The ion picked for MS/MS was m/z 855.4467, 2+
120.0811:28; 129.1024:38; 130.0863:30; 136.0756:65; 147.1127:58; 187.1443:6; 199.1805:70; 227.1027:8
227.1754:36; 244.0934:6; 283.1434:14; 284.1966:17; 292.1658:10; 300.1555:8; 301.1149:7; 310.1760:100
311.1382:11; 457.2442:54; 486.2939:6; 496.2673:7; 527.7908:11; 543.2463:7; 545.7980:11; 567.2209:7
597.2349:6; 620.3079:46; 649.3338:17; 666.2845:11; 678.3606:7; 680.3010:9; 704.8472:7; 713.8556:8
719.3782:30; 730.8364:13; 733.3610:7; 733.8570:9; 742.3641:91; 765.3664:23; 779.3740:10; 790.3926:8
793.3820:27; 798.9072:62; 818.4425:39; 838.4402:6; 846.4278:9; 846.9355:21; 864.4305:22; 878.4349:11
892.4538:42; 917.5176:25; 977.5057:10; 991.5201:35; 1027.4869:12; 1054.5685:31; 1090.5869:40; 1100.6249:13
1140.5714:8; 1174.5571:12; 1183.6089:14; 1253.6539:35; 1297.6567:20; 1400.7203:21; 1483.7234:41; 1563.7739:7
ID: ILGENEHVVVYFYK [almost certain]
Error: -2.1 ppm
Backbone bonds with an ion: 13 of 13
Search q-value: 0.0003
Protein match: Thioredoxin domain-containing protein (PSYICH_LOCUS13822, A0A9P0DBS1)
Measured neutral mass: 1708.879 Da
Annotated peaks: 147.1127 (y1) | 310.1760 (y2) | 457.2442 (y3) | 620.3079 (y4) | 719.3782 (y5) | 818.4425 (y6) | 917.5176 (y7) | 1054.5685 (y8) | 527.7908 (y8++) | 1183.6089 (y9) | 1297.6567 (y10) | 649.3338 (y10++) | 713.8556 (y11++) | 1483.7234 (y12) | 742.3641 (y12++) | 798.9072 (y13++) | 227.1754 (b2) | 284.1966 (b3) | 793.3820 (b7) | 892.4538 (b8) | 991.5201 (b9) | 496.2673 (b9++) | 1090.5869 (b10) | 545.7980 (b10++) | 1253.6539 (b11) | 1400.7203 (b12) | 1563.7739 (b13) | 129.1024 (y1-H2O) | 130.0863 (y1-NH3) | 292.1658 (y2-H2O) | 704.8472 (y11-H2O++) | 733.3610 (y12-H2O++) | 733.8570 (y12-NH3++) | 790.3926 (y13-NH3++) | 199.1805 (a2) | 846.9355 (parent-NH3++) | 244.0934 (internal EN) | 283.1434 (internal YF-CO) | 300.1555 (internal LGE) | 301.1149 (internal GEN) | 311.1382 (internal YF) | 120.0811 (Imm-F) | 136.0756 (Imm-Y)

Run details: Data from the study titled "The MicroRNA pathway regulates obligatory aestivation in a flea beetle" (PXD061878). Sample from Psylliodes chrysocephalus. Digestion: trypsin. Tandem mass spectra were obtained on Q Exactive by means of HCD fragmentation.